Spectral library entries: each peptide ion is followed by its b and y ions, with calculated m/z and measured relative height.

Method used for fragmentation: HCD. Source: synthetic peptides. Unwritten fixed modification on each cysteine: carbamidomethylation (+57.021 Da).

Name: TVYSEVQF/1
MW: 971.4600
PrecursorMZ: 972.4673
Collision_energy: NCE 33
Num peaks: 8
166.086 40 y1
201.123 999 b2
294.145 350 y2
364.187 450 b3
393.213 100 y3
451.219 380 b4
580.261 270 b5
679.330 110 b6

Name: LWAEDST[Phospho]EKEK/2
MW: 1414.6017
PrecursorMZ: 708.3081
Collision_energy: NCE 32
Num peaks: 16
147.113 70 y1
276.155 70 y2
300.171 909 b2
371.208 170 b3
404.250 210 y3
500.250 20 b4
533.293 180 y4
558.726 70 y9++
615.277 40 b5
651.766 190 y10++
714.307 20 y5
801.339 110 y6
916.366 200 y7
1045.409 210 y8
1116.446 999 y9
1302.525 60 y10

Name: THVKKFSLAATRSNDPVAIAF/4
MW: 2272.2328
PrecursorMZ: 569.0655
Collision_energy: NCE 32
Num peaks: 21
166.086 999 y1
237.123 390 y2
239.114 170 b2
338.182 120 b3
466.277 30 b4
471.282 40 b8++
506.801 50 b9++
542.319 30 b10++
552.965 589 b15+++
585.316 729 b16+++
594.372 20 b5
603.328 10 y17+++
618.339 270 b17+++
642.018 190 b18+++
771.431 20 b14++
828.944 839 b15++
877.471 320 b16++
927.005 290 b17++
941.557 20 b8
962.524 699 b18++
1019.066 30 b19++